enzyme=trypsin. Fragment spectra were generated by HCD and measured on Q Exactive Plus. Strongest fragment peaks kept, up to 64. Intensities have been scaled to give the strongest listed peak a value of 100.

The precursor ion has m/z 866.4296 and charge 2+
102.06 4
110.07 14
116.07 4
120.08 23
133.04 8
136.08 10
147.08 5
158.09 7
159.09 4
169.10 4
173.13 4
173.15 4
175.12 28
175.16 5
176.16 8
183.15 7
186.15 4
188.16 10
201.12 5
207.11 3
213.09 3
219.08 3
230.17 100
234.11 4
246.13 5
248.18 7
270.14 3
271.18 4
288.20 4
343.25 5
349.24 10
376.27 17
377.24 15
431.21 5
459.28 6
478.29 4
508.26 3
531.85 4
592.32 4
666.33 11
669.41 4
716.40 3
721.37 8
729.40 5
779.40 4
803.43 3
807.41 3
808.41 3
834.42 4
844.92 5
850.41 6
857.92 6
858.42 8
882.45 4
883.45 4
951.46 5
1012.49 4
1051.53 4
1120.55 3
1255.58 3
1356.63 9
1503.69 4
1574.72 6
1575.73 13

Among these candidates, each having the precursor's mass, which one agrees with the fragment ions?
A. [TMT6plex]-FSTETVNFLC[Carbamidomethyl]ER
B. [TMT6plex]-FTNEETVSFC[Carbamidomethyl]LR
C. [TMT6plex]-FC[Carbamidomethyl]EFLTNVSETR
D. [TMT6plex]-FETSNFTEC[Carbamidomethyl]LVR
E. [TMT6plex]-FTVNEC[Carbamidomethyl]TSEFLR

B fits best.

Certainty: confident, 99%
Ions assigned:
y1	175.12
y2	288.20
y7	882.45
b1	377.24
b2	478.29
b3	592.32
b4	721.37
b5	850.41
b6	951.46
y1-NH3	158.09
y2-NH3	271.18
y3-NH3	431.21
a1	349.24
imm E	102.06
imm F	120.08
imm C(cam)	133.04
cleaved tag	230.17